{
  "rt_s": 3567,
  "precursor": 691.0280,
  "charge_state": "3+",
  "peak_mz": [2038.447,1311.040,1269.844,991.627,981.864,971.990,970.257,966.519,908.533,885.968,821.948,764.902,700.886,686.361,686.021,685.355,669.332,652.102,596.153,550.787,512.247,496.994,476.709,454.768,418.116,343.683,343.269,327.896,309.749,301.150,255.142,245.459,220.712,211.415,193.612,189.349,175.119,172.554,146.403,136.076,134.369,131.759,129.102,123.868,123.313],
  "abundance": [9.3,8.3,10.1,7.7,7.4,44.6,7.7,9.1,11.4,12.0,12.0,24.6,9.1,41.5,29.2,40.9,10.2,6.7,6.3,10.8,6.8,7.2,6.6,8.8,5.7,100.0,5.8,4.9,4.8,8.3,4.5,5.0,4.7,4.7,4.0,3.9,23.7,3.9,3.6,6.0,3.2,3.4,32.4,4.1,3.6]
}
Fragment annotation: {"175.119": "y(1)", "301.150": "b(3)", "343.683": "y(5) 2+", "512.247": "internal-PERE", "550.787": "y(9) 2+", "669.332": "y(5)-NH3", "685.355": "precursor-NH3 3+", "686.361": "y(5)", "764.902": "y(13) 2+", "885.968": "y(15) 2+", "971.990": "y(17) 2+"}
Call: KGDELETVVLSVDPERER, highly likely
Modified residues: none
Formula: C87H147N25O33
Calculated monoisotopic mass: 2070.0593 Da
Order not shown by the fragments: G2-D3, E4-L5, E6-V9, L10-D13, P14-E17

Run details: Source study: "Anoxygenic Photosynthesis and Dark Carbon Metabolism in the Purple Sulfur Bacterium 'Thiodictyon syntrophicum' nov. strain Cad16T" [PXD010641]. Species: Candidatus Thiodictyon syntrophicum str. Cad16. Recorded for this sample: strain: Cad16T; genome: GCA_002813775.1; material: cells from in situ dialysis bag culture; medium: autotrophic Pfennig's medium II; setting: Lake Cadagno chemocline, in situ. The proteins were cleaved with trypsin. The measurements used Q Exactive as the mass spectrometer and HCD for fragmentation.